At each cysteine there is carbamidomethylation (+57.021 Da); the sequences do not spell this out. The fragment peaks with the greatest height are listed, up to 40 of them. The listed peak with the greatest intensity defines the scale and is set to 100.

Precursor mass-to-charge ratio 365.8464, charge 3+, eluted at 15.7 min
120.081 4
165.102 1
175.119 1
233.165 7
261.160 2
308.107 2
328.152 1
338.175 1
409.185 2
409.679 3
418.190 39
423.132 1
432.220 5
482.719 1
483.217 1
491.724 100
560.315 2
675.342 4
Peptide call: IFCDKGAER, 0.99
Mods: only the fixed ones; Calculated monoisotopic mass: 1094.5179 Da; Mass error: -0.5 ppm
Peak identities:
y8^2 491.724
y7^2 418.190
a2 233.165
y4 432.220
y6 675.342
immonium F 120.081
y7-NH3^2 409.679
y5 560.315
y7-H2O^2 409.185
int. FC 308.107
b2 261.160
y8-H2O^2 M+1 483.217
y1 175.119
y6^2 338.175
y8-H2O^2 482.719
y8^3 328.152
int. FCD 423.132

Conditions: Recorded for this sample: run type: standard. Fragmented by HCD. Sample: chemically synthesised peptides.